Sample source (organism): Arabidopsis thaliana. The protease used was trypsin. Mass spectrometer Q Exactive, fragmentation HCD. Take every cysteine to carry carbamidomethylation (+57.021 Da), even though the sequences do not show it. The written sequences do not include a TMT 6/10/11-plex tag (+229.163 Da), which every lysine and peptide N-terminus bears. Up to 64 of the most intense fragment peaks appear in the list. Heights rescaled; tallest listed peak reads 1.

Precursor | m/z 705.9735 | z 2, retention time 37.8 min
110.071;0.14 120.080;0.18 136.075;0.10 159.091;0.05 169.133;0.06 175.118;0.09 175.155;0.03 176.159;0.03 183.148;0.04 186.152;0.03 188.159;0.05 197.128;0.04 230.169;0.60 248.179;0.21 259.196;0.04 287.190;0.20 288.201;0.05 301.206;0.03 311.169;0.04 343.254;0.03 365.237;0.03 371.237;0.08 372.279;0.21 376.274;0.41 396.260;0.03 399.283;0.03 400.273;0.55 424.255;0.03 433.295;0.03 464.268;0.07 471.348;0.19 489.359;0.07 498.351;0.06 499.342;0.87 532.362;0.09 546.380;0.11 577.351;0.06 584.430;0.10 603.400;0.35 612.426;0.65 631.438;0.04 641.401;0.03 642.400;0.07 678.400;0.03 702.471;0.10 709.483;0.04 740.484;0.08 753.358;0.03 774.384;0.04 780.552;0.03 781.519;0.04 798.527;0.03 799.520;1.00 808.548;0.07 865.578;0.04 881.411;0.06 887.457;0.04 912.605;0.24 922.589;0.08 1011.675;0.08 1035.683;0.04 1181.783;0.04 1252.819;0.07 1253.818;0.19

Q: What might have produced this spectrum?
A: GLVLPVGGIK, 99%

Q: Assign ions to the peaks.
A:
mz,ion
169.133,int(PV-CO)
197.128,int(PV)
230.169,tag ion
259.196,a1
287.190,b1
311.169,int(PVGG)
372.279,a2
376.274,y1
400.273,b2
424.255,int(PVGGI)
471.348,a3
489.359,y2
499.342,b3
546.380,y3
584.430,a4
603.400,y4
612.426,b4
702.471,y5
709.483,b5
780.552,a6
799.520,y6
808.548,b6
912.605,y7
922.589,b8
1011.675,y8
1035.683,b9